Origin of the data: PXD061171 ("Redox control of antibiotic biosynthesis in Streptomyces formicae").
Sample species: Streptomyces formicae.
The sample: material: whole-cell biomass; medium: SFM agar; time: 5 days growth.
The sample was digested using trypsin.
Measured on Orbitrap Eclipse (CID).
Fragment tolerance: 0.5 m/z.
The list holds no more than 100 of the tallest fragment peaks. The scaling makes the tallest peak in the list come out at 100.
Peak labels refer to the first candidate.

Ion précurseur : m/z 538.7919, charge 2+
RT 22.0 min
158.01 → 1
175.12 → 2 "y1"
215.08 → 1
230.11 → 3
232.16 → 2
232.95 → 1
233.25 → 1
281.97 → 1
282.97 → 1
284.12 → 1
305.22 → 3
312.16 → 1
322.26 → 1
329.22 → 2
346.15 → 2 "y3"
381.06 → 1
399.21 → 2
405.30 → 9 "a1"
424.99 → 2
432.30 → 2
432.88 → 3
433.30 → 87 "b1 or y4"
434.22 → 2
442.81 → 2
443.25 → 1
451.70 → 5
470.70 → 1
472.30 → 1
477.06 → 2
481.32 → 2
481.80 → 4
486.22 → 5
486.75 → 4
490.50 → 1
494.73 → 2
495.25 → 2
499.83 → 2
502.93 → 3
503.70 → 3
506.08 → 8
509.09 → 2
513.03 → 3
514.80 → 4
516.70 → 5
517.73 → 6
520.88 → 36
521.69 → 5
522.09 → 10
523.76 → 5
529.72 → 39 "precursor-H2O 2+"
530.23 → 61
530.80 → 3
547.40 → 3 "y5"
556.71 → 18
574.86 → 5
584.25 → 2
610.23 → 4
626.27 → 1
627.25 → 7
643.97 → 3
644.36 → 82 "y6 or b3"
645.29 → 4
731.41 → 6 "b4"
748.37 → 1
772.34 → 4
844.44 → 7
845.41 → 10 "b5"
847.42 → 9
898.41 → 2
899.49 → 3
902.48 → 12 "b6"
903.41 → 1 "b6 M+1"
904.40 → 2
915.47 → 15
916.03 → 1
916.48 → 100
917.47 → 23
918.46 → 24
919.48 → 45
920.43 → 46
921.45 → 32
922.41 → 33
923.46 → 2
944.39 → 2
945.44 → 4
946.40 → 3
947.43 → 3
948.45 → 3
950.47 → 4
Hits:
1. (tmtpro)-QPNSNGR - 0.99
Modified residues: a TMTpro tag on the N-terminus | Precursor mass error: -0.2 ppm | Intensity explained: 29% | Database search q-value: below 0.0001 | Protein: Zinc carboxypeptidase (KY5_5133c, A0A291QEK4) | Species: Streptomyces formicae | Stretches of unproven order: Q1-P2, N3-S4